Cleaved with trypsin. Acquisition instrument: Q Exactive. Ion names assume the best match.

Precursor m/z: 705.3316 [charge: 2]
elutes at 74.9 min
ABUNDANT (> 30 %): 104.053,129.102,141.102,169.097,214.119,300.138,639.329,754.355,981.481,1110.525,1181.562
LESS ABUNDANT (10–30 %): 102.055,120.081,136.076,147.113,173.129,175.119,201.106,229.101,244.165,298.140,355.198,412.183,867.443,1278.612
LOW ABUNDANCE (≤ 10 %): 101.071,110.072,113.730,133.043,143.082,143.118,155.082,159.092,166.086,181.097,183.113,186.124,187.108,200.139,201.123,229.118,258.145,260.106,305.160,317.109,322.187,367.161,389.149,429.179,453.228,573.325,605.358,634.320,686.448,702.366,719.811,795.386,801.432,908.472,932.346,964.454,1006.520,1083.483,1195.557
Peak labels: 175.119: y1, 322.187: y2, 453.228: y3, 639.329: y5, 754.355: y6, 867.443: y7, 981.481: y8, 1110.525: y9, 1181.562: y10, 1278.612: y11, 229.101: b2, 300.138: b3, 429.179: b4, 305.160: y2-NH3, 964.454: y8-NH3, 201.106: a2, 141.102: int PA-CO, 169.097: int PA, 187.108: int SV, 201.123: int LD-CO, 229.118: int LD, 298.140: int PAE, 412.183: int PAEN, 102.055: immonium E, 104.053: immonium M, 120.081: immonium F
Sequence: MPAENLDSVMFR
ID confidence: 0.99
Also possible: -
Chemical formula: C60H96N16O19S2
Calculated mass: 1408.6479 Da
Matched intensity: 68%
Cleavages seen: 10 of 11
Precursor neutral mass: 1408.649 Da
Stretches of unproven order: S8-V9